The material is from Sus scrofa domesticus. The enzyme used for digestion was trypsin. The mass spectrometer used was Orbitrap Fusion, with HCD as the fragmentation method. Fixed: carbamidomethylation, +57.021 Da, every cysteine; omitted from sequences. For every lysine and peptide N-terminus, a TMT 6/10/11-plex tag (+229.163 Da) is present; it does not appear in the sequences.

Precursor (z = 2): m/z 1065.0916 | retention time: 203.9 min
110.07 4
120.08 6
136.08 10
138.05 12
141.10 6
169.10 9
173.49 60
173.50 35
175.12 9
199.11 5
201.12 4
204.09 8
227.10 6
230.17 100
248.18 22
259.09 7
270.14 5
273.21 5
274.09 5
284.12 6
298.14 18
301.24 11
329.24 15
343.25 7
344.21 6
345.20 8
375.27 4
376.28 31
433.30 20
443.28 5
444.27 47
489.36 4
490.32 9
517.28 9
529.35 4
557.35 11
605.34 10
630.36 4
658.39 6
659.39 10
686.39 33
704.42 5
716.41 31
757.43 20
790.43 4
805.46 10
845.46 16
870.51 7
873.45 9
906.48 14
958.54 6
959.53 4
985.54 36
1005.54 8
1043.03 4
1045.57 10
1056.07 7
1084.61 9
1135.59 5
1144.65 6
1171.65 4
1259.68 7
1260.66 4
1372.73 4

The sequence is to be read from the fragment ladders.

With m/z 1065.0916 and charge 2+, the precursor has a neutral mass of 2128.169 Da.

Series: y; read from: C-terminus; start: water plus a proton (19.018):
y1 376.28: +357.26 = K(+229.16)
y2 433.30: +57.02 = G
y4 659.39: +226.09 = a gap (could be E + P, in either order)
y5 716.41: +57.02 = G
y6 845.46: +129.05 = E
y7 958.54: +113.08 = L/I
y8 1045.57: +87.03 = S
y9 1144.65: +99.08 = V
y10 1259.68: +115.03 = D
Between the last y ion and the whole peptide (MH+): 869.50 = an unresolved gap

b ladder as read from the N-terminus, with a proton (1.007) as the base:
b1 329.24: +328.23 = V with the terminal +229.16
b2 444.27: +115.03 = D
b3 557.35: +113.08 = L/I
b4 686.39: +129.04 = E
b5 757.43: +71.04 = A
b6 870.51: +113.08 = L/I
b7 985.54: +115.03 = D
b8 1084.61: +99.07 = V
b9 1171.65: +87.04 = S

Reading, N- to C-terminus: VDLEALDVSLEG[226.09]GK (unresolved stretches are given as masses). Any L could be I.

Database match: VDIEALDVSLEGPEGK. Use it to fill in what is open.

226.09 = PE (calculated 226.095)
Its calculated mass is 2128.167 Da, and the precursor gives 2128.169.

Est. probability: 0.99
Fragment assignments:
376.28 → y1 +K
433.30 → y2 +G
659.39 → y4 +PE
716.41 → y5 +G
845.46 → y6 +E
958.54 → y7 +L
1045.57 → y8 +S
1144.65 → y9 +V
1259.68 → y10 +D
329.24 → b1 +V
444.27 → b2 +D
557.35 → b3 +I
686.39 → b4 +E
757.43 → b5 +A
870.51 → b6 +L
985.54 → b7 +D
1084.61 → b8 +V
1171.65 → b9 +S
301.24 → a1
529.35 → a3
658.39 → a4
199.11 → int(PE-CO)
201.12 → int(SL)
227.10 → int(PE)
284.12 → int(EGP)
230.17 → tag ion
Likely co-fragmented peptide: LIDDYGVEEEPAELPEGTSLTVDNK (3+, m/z 1064.55): y2 490.32, y3 605.34, y4 704.42, y5 805.46, b6 906.48, b7 1005.54